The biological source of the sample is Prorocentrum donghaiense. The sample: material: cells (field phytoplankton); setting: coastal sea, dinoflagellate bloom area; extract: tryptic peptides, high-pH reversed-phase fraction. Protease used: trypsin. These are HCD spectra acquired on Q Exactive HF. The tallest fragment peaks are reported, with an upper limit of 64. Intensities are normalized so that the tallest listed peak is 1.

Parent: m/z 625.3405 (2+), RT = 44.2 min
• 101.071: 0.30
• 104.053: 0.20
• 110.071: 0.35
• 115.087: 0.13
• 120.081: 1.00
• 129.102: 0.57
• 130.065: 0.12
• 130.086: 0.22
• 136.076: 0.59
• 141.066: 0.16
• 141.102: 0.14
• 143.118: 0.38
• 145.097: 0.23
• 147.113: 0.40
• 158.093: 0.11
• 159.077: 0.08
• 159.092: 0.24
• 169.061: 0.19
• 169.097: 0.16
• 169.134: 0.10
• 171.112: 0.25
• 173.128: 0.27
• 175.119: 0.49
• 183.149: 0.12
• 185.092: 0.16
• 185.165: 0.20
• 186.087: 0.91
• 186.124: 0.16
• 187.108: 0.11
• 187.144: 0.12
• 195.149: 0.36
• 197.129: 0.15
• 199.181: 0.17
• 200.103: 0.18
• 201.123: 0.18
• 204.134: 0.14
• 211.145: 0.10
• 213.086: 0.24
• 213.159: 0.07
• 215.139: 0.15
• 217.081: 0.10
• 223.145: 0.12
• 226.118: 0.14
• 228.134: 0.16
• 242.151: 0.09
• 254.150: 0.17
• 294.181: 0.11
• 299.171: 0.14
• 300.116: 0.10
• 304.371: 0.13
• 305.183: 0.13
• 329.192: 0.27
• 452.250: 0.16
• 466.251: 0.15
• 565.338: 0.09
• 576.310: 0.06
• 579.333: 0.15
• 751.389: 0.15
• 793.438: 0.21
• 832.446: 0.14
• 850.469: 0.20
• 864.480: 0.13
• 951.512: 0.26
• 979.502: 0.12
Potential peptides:
1) ANITGLDIFTGK | 0.99
Modifications: none
Elemental formula: C56H92N14O18
Theoretical neutral mass: 1248.6714 Da
Precursor mass error: -4.0 ppm
Matched intensity: 37%
Cleavages seen: 9 of 11
From protein: Translation initiation factor 5A C-terminal domain-containing protein (PMIC02512_LOCUS2428, A0A7S2TC09)
Position in protein: 101-112
Measured neutral mass: 1248.666 Da
Assignments:
mz,ion
120.081,imm F
186.087,b2
129.102,y1-H2O
147.113,y1
951.512,y9
130.086,y1-NH3
793.438,y7
850.469,y8
169.061,b2-NH3
452.250,y4
186.124,y2-H2O
204.134,y2
299.171,b3
305.183,y3
158.093,a2
187.108,y2-NH3
565.338,y5